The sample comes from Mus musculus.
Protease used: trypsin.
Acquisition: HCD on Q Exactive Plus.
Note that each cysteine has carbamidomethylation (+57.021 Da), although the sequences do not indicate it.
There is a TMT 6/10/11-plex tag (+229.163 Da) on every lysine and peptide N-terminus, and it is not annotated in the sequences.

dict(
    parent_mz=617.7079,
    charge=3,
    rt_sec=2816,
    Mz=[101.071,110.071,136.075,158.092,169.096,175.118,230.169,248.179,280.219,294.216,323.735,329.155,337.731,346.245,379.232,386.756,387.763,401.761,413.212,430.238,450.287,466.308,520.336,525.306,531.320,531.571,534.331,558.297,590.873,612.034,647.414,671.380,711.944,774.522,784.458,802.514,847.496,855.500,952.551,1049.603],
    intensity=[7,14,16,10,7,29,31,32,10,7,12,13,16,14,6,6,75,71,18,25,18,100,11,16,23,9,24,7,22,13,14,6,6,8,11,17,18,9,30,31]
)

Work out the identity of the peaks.
immonium Q 101.071
y1-17 158.092
int PA 169.096
y1 175.118
whole tag 230.169
b1^2+ 294.216
b2^2+ 337.731
int PPAL 379.232
b3^2+ 401.761
y4-17 413.212
y4 430.238
b4^2+ 450.287
y10^2+ 525.306
b6^2+ 534.331
y5 558.297
b7^2+ 590.873
precursor-17^3+ 612.034
b8^2+ 647.414
y6 671.380
a3 774.522
y7 784.458
b3 802.514
y8 855.500
y9 952.551
y10 1049.603

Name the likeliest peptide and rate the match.
KSQPPALLQPGTR
How sure: 99%
Other possibilities: -

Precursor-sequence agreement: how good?
The m/z should be 617.7121 in theory, so the error is -6.7 ppm.

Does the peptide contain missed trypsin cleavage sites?
1: after K1.

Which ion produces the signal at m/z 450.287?
The signal at m/z 450.287 is annotated b4^2+: the first 4 residues (KSQP), charge 2+.